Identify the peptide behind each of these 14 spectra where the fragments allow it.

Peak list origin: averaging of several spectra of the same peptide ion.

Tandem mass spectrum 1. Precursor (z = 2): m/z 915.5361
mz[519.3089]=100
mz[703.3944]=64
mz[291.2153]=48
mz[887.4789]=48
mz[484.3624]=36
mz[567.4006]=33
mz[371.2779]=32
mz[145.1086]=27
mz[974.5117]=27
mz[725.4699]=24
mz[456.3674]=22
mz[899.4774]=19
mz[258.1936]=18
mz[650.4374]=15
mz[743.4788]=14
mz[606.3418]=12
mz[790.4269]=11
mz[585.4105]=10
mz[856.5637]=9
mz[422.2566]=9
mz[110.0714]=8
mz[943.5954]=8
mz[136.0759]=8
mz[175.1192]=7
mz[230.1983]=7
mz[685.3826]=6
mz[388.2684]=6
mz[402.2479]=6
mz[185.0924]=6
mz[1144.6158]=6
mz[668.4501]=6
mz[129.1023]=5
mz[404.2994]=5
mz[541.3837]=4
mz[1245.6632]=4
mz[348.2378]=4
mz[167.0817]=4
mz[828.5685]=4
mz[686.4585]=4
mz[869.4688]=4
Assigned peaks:
145.1086  tag ion
167.0817  int SP-H2O
185.0924  int SP
230.1983  a1+
258.1936  b1+
291.2153  y1+
371.2779  b2+
422.2566  y2+
456.3674  a3+
484.3624  b3+
519.3089  y3+
567.4006  b4-H2O+
585.4105  b4+
606.3418  y4+
668.4501  b5-H2O+
685.3826  y5-H2O+
686.4585  b5+
703.3944  y5+
725.4699  b6-H2O+
743.4788  b6+
790.4269  y6+
828.5685  a7+
856.5637  b7+
869.4688  y7-H2O+
887.4789  y7+
943.5954  b8+
974.5117  y8+
1144.6158  y10+
1245.6632  y11+
Candidate: (+144.10)-ILITTGISPSPSPMK(+144.10) - firm
PTMs: an iTRAQ 4-plex tag on the N-terminus and an iTRAQ 4-plex tag on K15; Monoisotopic mass: 1829.0576 Da; Explained intensity: 87%

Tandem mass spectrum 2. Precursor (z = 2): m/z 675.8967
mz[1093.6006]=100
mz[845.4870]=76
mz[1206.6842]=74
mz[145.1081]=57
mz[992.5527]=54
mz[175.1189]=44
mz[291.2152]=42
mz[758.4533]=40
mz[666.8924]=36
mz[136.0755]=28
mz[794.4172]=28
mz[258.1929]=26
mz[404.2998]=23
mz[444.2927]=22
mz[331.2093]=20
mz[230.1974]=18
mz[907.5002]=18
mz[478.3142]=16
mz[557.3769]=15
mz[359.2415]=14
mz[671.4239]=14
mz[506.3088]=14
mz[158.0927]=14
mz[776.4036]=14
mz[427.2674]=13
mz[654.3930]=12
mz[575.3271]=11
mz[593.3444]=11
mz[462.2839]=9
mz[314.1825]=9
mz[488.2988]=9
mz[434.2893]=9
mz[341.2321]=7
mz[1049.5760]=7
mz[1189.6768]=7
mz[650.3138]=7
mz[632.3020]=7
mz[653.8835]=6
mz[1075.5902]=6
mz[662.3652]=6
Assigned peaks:
145.1081  tag ion
158.0927  y1-NH3+
175.1189  y1+
230.1974  a1+
258.1929  b1+
314.1825  y3-NH3+
331.2093  y3+
341.2321  b2-H2O+
359.2415  b2+
427.2674  y4-NH3+
444.2927  y4+
478.3142  a3+
488.2988  b3-H2O+
506.3088  b3+
557.3769  y5+
575.3271  b4-H2O+
593.3444  b4+
654.3930  y6-NH3+
662.3652  b5-H2O+
666.8924  prec-H2O++
671.4239  y6+
758.4533  y7+
776.4036  b6-H2O+
794.4172  b6+
845.4870  y8+
907.5002  b7+
992.5527  y9+
1075.5902  y10-H2O+
1093.6006  y10+
Candidate: (+144.10)-LTFSSNIIGVR - firm
PTMs: an iTRAQ 4-plex tag on the N-terminus; Monoisotopic mass: 1349.7789 Da; Explained intensity: 77%

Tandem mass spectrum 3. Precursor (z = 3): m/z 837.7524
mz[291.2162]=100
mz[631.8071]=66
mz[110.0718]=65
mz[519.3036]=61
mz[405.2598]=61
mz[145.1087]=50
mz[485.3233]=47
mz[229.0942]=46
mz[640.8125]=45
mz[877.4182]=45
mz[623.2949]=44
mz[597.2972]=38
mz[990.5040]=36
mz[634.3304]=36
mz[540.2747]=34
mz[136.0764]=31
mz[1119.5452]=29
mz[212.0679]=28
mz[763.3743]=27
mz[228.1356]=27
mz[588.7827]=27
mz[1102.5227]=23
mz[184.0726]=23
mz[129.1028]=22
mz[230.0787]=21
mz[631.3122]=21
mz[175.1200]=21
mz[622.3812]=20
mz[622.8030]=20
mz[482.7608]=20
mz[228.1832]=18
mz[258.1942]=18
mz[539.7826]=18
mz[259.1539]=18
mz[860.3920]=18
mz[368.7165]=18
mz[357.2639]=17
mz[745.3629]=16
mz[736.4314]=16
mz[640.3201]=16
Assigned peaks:
110.0718  imm(H)
145.1087  tag ion
228.1356  int VQ
229.0942  int NN
230.0787  int DN
258.1942  b1+
291.2162  y1+
357.2639  b2+
368.7165  b5++
405.2598  y2+
482.7608  b7++
485.3233  b3+
519.3036  y3+
539.7826  b8++
622.3812  b4+
631.3122  b10-H2O++
631.8071  b10-NH3++
634.3304  y4+
640.3201  b10++
736.4314  b5+
745.3629  y5-H2O+
763.3743  y5+
860.3920  y6-NH3+
877.4182  y6+
990.5040  y7+
1102.5227  y8-NH3+
1119.5452  y8+
Candidate: (+144.10)-LVQHNNNNNSIELNEDNNK(+144.10) - firm
PTMs: an iTRAQ 4-plex tag on the N-terminus and an iTRAQ 4-plex tag on K19; Monoisotopic mass: 2510.2353 Da; Explained intensity: 72%

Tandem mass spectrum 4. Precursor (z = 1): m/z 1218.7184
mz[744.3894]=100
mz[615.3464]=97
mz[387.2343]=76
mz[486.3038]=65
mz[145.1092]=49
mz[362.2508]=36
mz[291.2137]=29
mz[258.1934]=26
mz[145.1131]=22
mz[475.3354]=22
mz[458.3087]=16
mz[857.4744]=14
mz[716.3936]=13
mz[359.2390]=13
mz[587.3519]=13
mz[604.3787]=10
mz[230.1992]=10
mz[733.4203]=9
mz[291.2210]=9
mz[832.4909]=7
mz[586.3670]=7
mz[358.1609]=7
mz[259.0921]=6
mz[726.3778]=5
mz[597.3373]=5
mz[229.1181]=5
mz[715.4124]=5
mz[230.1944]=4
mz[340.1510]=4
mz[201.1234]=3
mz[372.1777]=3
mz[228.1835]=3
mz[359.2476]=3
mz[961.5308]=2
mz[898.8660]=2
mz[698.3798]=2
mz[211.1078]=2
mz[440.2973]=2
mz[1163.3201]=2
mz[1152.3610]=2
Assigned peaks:
145.1092  tag ion
201.1234  int EV-CO
211.1078  int EV-H2O
229.1181  int EV
230.1992  a1+
258.1934  b1+
259.0921  int EE
291.2137  y1+
340.1510  int EVE-H2O
358.1609  int EVE
359.2390  a2+
362.2508  y2+
372.1777  int EEL
387.2343  b2+
458.3087  a3+
475.3354  y3+
486.3038  b3+
586.3670  y4-H2O+
587.3519  y4-NH3+
597.3373  b4-H2O+
604.3787  y4+
615.3464  b4+
715.4124  y5-H2O+
716.3936  y5-NH3+
726.3778  b5-H2O+
733.4203  y5+
744.3894  b5+
832.4909  y6+
857.4744  b6+
961.5308  y7+
Candidate: (+144.10)-LEVEELAK(+144.10) - firm
PTMs: an iTRAQ 4-plex tag on the N-terminus and an iTRAQ 4-plex tag on K8; Monoisotopic mass: 1217.7111 Da; Explained intensity: 93%

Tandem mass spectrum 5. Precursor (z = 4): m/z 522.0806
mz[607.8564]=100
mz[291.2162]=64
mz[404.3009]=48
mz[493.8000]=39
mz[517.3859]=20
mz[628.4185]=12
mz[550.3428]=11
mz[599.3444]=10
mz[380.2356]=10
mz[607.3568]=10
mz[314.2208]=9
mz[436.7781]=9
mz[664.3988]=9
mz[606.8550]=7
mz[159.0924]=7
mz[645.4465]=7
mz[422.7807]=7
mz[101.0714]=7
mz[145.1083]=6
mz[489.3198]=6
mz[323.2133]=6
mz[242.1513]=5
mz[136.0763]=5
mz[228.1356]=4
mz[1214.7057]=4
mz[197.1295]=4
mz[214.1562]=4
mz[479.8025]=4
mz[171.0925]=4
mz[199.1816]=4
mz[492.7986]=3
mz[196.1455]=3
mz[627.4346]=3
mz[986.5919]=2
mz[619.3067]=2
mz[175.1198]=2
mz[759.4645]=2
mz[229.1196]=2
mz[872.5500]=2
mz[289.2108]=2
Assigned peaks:
101.0714  imm(Q)
145.1083  tag ion
214.1562  int IQ-CO
228.1356  int NL
229.1196  int LD
242.1513  int IQ
291.2162  y1+
323.2133  b3++
380.2356  b4++
404.3009  y2+
436.7781  b5++
493.8000  b6++
517.3859  y3+
550.3428  b7++
599.3444  b8-NH3++
607.8564  b8++
627.4346  y4-H2O+
628.4185  y4-NH3+
645.4465  y4+
664.3988  b9++
759.4645  b4+
872.5500  b5+
986.5919  b6+
1214.7057  b8+
Candidate: (+144.10)-IK(+144.10)DNLNLDLIQIIK(+144.10) - firm
PTMs: an iTRAQ 4-plex tag on the N-terminus, an iTRAQ 4-plex tag on K2 and an iTRAQ 4-plex tag on K14; Monoisotopic mass: 2084.2934 Da; Explained intensity: 83%

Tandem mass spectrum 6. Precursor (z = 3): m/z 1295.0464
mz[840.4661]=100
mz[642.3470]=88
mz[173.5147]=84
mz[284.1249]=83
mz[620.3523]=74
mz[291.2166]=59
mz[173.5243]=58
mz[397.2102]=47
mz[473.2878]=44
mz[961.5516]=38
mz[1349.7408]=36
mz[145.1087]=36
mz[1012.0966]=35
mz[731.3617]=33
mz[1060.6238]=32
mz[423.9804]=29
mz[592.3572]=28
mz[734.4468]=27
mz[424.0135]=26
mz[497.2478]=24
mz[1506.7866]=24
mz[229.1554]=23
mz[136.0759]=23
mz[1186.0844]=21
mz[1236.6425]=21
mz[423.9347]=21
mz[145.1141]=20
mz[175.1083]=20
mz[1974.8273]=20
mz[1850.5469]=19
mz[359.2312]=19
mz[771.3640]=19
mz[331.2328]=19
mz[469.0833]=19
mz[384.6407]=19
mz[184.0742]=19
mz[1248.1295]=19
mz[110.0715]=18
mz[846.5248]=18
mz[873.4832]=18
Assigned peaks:
110.0715  imm(H)
136.0759  imm(Y)
145.1087  tag ion
473.2878  b3+
497.2478  y4+
592.3572  a4+
620.3523  b4+
731.3617  y6+
846.5248  b6+
961.5516  b7+
1012.0966  b15++
1060.6238  b8+
1506.7866  b12-H2O+
Candidate: (+144.10)-ISQFLIDVVDSYIIK(+144.10)PIPALPVTPDEPHHNNI - good
PTMs: an iTRAQ 4-plex tag on the N-terminus and an iTRAQ 4-plex tag on K15; Monoisotopic mass: 3882.1175 Da; Explained intensity: 31%

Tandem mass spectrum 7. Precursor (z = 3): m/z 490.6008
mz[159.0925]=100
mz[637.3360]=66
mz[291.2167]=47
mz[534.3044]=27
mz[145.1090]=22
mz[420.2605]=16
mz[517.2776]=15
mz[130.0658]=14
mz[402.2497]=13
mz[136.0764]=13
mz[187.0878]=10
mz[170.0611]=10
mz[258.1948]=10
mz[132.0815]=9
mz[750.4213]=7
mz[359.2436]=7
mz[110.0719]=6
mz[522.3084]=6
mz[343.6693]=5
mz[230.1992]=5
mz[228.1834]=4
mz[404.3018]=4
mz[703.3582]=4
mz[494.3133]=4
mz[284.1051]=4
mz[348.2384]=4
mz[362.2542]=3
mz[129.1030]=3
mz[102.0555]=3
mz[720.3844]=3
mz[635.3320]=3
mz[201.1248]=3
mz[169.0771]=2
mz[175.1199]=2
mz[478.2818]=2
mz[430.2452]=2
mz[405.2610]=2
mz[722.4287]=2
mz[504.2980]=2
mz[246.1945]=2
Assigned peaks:
102.0555  imm(E)
136.0764  imm(Y)
145.1090  tag ion
159.0925  imm(W)
230.1992  a1+
258.1948  b1+
291.2167  y1+
359.2436  b2+
402.2497  y2-H2O+
420.2605  y2+
494.3133  a3+
504.2980  b3-H2O+
517.2776  y3-NH3+
522.3084  b3+
534.3044  y3+
637.3360  b4+
703.3582  y4-NH3+
720.3844  y4+
722.4287  a5+
750.4213  b5+
Candidate: (+144.10)-ITYDLWNEK(+144.10) - firm
PTMs: an iTRAQ 4-plex tag on the N-terminus and an iTRAQ 4-plex tag on K9; Monoisotopic mass: 1468.7806 Da; Explained intensity: 80%

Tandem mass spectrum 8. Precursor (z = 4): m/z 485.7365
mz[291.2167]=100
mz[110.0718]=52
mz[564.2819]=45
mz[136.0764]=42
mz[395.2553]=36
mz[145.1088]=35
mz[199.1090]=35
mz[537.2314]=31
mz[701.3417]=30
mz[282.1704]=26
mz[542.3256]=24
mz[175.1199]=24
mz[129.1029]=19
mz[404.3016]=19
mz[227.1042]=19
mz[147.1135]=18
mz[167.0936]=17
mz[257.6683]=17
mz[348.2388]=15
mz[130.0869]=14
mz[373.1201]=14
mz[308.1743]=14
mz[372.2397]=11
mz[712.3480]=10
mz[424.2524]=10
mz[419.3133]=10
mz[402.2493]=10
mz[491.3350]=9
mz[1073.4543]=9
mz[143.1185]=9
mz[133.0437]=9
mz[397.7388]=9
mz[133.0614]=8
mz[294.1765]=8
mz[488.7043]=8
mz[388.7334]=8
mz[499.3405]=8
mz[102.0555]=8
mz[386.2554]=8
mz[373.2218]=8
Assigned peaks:
102.0555  imm(E)
110.0718  imm(H)
133.0437  imm(C(cam))
136.0764  imm(Y)
145.1088  tag ion
175.1199  y1+
199.1090  int PE-CO
227.1042  int PE
282.1704  b1+
373.1201  int PC(+57.02)D
395.2553  b2+
488.7043  y7++
537.2314  y8++
542.3256  b3+
564.2819  y4+
701.3417  y5+
1073.4543  y8+
Candidate: (+144.10)-HIFVPEPC(+57.02)DHPYER - firm
PTMs: an iTRAQ 4-plex tag on the N-terminus and carbamidomethylation on C8; Monoisotopic mass: 1938.9169 Da; Explained intensity: 55%

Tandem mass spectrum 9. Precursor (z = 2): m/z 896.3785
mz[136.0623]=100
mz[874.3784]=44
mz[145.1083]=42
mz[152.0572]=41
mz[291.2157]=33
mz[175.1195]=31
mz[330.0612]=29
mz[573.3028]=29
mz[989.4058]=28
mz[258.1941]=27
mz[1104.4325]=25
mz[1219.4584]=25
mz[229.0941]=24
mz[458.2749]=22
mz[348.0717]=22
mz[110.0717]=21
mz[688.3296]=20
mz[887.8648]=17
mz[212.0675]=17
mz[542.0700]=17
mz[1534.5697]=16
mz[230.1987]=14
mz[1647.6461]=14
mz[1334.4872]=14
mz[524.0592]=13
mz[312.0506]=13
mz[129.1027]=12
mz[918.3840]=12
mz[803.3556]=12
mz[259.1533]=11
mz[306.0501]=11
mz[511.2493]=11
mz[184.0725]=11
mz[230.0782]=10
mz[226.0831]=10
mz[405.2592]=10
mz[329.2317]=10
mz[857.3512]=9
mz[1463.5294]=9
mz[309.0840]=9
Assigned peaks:
145.1083  tag ion
175.1195  y1+
229.0941  int NN
230.0782  int DN
230.1987  a1+
258.1941  b1+
329.2317  b2+
458.2749  b3+
573.3028  b4+
688.3296  b5+
803.3556  b6+
857.3512  y7-NH3+
874.3784  y7+
887.8648  prec-NH3++
918.3840  b7+
989.4058  y8+
1104.4325  y9+
1219.4584  y10+
1334.4872  y11+
1463.5294  y12+
1534.5697  y13+
Candidate: (+144.10)-LAEDDDDNNNNNER - firm
PTMs: an iTRAQ 4-plex tag on the N-terminus; Monoisotopic mass: 1790.7425 Da; Explained intensity: 52%

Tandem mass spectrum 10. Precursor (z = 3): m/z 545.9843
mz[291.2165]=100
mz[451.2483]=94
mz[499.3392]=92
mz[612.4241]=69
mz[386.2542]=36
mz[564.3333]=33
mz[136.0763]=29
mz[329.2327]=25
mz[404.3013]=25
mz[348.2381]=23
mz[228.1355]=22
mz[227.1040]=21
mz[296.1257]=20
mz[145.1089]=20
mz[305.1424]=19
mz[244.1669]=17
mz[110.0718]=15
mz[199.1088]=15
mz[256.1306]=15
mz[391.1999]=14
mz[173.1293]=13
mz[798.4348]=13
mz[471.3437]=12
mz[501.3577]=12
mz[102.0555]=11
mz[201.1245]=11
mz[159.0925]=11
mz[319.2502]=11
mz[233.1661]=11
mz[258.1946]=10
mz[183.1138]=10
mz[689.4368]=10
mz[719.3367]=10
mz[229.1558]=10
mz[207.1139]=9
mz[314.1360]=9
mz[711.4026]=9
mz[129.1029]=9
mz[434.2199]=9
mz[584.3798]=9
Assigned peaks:
102.0555  imm(E)
145.1089  tag ion
199.1088  int PE-CO
227.1040  int PE
258.1946  b1+
291.2165  y1+
296.1257  int PES-H2O
314.1360  int PES
386.2542  b2+
434.2199  y2-NH3+
451.2483  y2+
471.3437  a3+
499.3392  b3+
564.3333  y3+
612.4241  b4+
711.4026  y4+
798.4348  y5+
Candidate: (+144.10)-LQLLPESFIC(+57.02)K(+144.10) - firm
PTMs: an iTRAQ 4-plex tag on the N-terminus, carbamidomethylation on C10 and an iTRAQ 4-plex tag on K11; Monoisotopic mass: 1634.9309 Da; Explained intensity: 63%

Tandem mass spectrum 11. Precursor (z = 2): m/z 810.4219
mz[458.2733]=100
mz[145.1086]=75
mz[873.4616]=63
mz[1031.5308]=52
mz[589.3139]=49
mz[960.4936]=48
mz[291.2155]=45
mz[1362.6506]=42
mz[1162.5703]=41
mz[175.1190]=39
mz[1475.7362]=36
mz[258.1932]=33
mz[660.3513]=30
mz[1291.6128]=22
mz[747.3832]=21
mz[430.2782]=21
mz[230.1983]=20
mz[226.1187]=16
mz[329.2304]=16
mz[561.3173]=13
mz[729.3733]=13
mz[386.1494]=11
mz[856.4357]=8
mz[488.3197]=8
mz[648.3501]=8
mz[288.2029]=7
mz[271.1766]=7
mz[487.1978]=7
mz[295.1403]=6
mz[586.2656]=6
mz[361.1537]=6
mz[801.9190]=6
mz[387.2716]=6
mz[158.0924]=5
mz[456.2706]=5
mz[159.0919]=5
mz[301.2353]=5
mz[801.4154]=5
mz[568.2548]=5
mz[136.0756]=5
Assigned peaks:
145.1086  tag ion
158.0924  y1-NH3+
175.1190  y1+
226.1187  int PQ
230.1983  a1+
258.1932  b1+
271.1766  y2-NH3+
288.2029  y2+
301.2353  a2+
329.2304  b2+
361.1537  int C(+57.02)TV
386.1494  int PQC(+57.02)
387.2716  y3+
430.2782  a3+
458.2733  b3+
487.1978  int PQC(+57.02)T
488.3197  y4+
561.3173  a4+
586.2656  int PQC(+57.02)TV
589.3139  b4+
648.3501  y5+
660.3513  b5+
729.3733  b6-H2O+
747.3832  b6+
801.4154  prec-H2O++
801.9190  prec-H2O++ 13C
856.4357  y7-NH3+
873.4616  y7+
960.4936  y8+
1031.5308  y9+
1162.5703  y10+
1291.6128  y11+
1362.6506  y12+
Candidate: (+144.10)-LAEMASPQC(+57.02)TVLR - firm
PTMs: an iTRAQ 4-plex tag on the N-terminus and carbamidomethylation on C9; Monoisotopic mass: 1618.8293 Da; Explained intensity: 88%

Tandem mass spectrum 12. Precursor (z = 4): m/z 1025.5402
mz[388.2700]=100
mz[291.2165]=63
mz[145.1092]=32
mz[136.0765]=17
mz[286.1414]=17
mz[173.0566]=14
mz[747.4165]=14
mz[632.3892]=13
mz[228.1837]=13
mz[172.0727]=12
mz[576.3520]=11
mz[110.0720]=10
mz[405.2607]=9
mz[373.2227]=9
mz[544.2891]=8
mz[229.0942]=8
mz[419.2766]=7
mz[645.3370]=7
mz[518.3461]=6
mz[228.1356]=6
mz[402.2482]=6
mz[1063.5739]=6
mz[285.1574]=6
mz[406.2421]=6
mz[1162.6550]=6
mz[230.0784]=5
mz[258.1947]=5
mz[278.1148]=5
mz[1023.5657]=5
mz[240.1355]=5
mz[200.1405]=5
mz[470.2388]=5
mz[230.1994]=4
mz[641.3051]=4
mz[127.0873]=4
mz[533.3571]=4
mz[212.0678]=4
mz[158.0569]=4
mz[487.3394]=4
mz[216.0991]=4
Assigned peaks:
145.1092  tag ion
172.0727  int GN
173.0566  int DG
200.1405  int NI-CO
216.0991  int NT
228.1356  int NI
229.0942  int NN
230.0784  int DN
230.1994  a1+
258.1947  b1+
285.1574  int NAV
291.2165  y1+
373.2227  b2+
388.2700  y2+
402.2482  a3+
487.3394  y3+
544.2891  b4+
645.3370  b5+
Candidate: (+144.10)-IDGNTPNNNK(+144.10)IDDNTLK(+144.10)DNITNNILDDNAVPK(+144.10) - tentative

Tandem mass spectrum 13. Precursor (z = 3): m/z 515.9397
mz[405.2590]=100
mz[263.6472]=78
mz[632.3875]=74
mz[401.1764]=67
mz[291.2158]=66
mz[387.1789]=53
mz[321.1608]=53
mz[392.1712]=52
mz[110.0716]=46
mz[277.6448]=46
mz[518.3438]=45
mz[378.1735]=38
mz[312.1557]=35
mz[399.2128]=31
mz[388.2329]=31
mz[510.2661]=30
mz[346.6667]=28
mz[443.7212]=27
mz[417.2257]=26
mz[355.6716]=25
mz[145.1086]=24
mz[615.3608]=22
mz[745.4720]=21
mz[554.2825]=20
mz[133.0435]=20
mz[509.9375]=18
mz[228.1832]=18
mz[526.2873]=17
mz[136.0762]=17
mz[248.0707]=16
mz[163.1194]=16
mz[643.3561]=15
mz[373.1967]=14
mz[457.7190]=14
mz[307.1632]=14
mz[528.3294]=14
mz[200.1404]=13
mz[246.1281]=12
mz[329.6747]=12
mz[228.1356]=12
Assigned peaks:
110.0716  imm(H)
133.0435  imm(C(cam))
145.1086  tag ion
200.1404  int IN-CO
228.1356  int IN
248.0707  int SC(+57.02)
277.6448  b4++
291.2158  y1+
312.1557  b5-H2O++
321.1608  b5++
388.2329  y2-NH3+
392.1712  b6-H2O++
399.2128  b3-H2O+
401.1764  b6++
405.2590  y2+
417.2257  b3+
457.7190  b7++
509.9375  prec-H2O+++
510.2661  prec-NH3+++
518.3438  y3+
526.2873  a4+
554.2825  b4+
615.3608  y4-NH3+
632.3875  y4+
745.4720  y5+
Candidate: (+144.10)-GNTHSC(+57.02)ININK(+144.10) - firm
PTMs: an iTRAQ 4-plex tag on the N-terminus, carbamidomethylation on C6 and an iTRAQ 4-plex tag on K11; Monoisotopic mass: 1544.7973 Da; Explained intensity: 70%

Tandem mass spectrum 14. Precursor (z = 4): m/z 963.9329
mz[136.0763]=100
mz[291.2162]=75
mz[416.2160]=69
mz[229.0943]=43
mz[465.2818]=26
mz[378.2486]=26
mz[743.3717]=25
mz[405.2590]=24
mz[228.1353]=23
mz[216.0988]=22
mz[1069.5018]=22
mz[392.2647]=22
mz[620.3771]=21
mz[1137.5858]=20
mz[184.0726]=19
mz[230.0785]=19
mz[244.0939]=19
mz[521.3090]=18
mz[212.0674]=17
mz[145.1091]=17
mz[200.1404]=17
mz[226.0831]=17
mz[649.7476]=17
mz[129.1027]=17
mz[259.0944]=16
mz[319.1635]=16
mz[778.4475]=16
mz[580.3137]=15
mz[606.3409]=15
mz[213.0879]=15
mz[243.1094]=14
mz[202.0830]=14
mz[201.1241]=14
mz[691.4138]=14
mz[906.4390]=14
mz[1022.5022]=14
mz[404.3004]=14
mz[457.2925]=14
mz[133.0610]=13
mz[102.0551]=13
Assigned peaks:
136.0763  imm(Y)
145.1091  tag ion
291.2162  y1+
378.2486  y2+
465.2818  y3+
580.3137  y4+
743.3717  y5+
906.4390  y6+
1069.5018  y7+
Candidate: (+144.10)-ISSYNNNDGDNYGDNNNNLINNSIYYYDSSK(+144.10) - tentative

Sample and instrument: Material from Plasmodium falciparum was analysed. Fragmentation used: HCD.